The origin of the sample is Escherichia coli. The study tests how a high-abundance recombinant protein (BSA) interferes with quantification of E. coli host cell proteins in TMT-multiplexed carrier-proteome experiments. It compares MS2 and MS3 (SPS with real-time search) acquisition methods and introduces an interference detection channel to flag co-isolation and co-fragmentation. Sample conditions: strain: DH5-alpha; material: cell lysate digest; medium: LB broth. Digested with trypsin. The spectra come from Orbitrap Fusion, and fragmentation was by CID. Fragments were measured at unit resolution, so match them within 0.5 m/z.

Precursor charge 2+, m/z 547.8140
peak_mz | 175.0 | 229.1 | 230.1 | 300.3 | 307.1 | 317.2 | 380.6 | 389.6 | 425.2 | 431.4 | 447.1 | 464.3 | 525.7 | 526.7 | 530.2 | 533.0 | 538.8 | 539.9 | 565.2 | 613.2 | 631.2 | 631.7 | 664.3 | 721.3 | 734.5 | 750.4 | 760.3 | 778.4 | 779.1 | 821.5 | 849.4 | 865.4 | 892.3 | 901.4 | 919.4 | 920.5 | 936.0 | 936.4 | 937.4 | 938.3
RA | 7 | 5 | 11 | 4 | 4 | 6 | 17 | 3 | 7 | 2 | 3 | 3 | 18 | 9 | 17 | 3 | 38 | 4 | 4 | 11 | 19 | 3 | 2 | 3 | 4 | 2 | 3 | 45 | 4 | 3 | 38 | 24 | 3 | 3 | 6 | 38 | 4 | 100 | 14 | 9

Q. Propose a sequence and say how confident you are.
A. [+229.1629]-SGGVTFAAR
Estimated confidence: near certain

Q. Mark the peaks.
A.
y1 175.0
y4 464.3
y5 565.2
y6 664.3
y7 721.3
y8 778.4
b4 530.2
b5 631.2
b7 849.4
b8 920.5
y2-NH3 229.1
y4-NH3 447.1
y8-H2O++ 380.6
b5-H2O 613.2
a6 750.4
a7 821.5
p-H2O++ 538.8

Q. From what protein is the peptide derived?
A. Large ribosomal subunit protein uL4 (rplD, P60725), residues 80 to 88.

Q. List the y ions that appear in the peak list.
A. y1, y4, y5, y6, y7 and y8.